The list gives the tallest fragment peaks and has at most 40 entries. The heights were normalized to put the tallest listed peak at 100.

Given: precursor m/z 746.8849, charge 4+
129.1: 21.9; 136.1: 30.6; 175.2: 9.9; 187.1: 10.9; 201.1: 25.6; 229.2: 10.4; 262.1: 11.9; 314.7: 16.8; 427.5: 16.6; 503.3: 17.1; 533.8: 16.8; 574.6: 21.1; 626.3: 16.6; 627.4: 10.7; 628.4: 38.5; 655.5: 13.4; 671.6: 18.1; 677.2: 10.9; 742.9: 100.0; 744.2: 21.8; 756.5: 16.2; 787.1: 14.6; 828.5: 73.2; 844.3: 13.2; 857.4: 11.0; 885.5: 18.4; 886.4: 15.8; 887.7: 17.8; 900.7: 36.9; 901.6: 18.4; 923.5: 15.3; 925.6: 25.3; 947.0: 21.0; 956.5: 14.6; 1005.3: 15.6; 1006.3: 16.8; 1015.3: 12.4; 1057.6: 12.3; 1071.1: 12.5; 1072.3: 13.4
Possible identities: {"RLDELEEATKNLQRAEDELLDLQDK": 0.99}
Theoretical neutral mass: 2983.5098 Da
Matched intensity: 42%
Source protein: Leucine zipper protein 1 (Luzp1, Q8R4U7)
Residues: 26-50
Measured neutral mass: 2983.510 Da
Order taken from the database: R1-L2, D3-E6, N11-E18, L19-D21, L22-Q23
Marked peaks: 129.1 -> a1+ or y1-H2O+ | 136.1 -> b2++ | 262.1 -> y2+ | 503.3 -> y4+ | 677.2 -> y17+++ | 756.5 -> b6+ | 787.1 -> y13++ or y20+++ | 828.5 -> b21+++ | 844.3 -> y7+ | 857.4 -> a7+ | 885.5 -> b7+ | 900.7 -> y15++ | 947.0 -> b24+++ | 956.5 -> b8+ | 1015.3 -> y17++ | 1057.6 -> b9+ | 1071.1 -> b18++

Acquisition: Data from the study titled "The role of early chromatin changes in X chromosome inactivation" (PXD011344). In terms of species, the sample is from Mus musculus. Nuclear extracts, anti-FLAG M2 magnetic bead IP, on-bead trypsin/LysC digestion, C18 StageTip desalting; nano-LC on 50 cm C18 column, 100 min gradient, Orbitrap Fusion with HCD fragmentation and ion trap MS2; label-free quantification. The protease here was trypsin. Spectra were recorded on Orbitrap Fusion using HCD fragmentation. Fragments were measured at unit resolution, so match them within 0.5 m/z.